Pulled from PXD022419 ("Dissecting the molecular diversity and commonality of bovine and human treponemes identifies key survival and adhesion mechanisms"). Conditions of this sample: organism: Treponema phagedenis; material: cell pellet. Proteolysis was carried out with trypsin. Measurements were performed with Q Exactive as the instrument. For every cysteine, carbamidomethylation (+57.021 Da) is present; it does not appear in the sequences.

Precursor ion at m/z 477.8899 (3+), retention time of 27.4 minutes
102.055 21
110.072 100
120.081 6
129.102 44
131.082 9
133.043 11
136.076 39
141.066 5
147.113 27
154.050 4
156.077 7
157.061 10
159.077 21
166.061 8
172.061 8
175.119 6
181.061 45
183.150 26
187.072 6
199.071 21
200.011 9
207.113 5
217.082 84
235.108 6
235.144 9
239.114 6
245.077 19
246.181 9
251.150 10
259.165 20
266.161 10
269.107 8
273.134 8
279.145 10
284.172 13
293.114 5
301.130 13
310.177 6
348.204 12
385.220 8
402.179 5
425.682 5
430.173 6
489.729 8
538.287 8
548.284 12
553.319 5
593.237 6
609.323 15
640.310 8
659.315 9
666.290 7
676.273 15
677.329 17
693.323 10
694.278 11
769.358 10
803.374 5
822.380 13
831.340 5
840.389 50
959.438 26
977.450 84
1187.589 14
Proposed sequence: DEPIHYEYTHK [0.99]
PTMs: none; Calculated mass: 1430.6466 Da; Precursor error: +0.9 ppm; Intensity explained: 64%; Precursor neutral mass: 1430.648 Da; Order not shown by the fragments: D1-E2, P3-I4
Peak identities: 147.113 y1, 284.172 y2, 385.220 y3, 548.284 y4, 677.329 y5, 840.389 y6, 977.450 y7, 1187.589 y9, 245.077 b2, 129.102 y1-H2O, 266.161 y2-H2O, 659.315 y5-H2O, 822.380 y6-H2O, 959.438 y7-H2O, 217.082 a2, 239.114 int(TH), 251.150 int(IH), 273.134 int(HY-CO), 293.114 int(YE), 301.130 int(HY), 348.204 int(PIH), 402.179 int(YTH), 430.173 int(HYE), 593.237 int(HYEY), 640.310 int(PIHYE), 803.374 int(PIHYEY), 102.055 E immonium, 110.072 H immonium, 136.076 Y immonium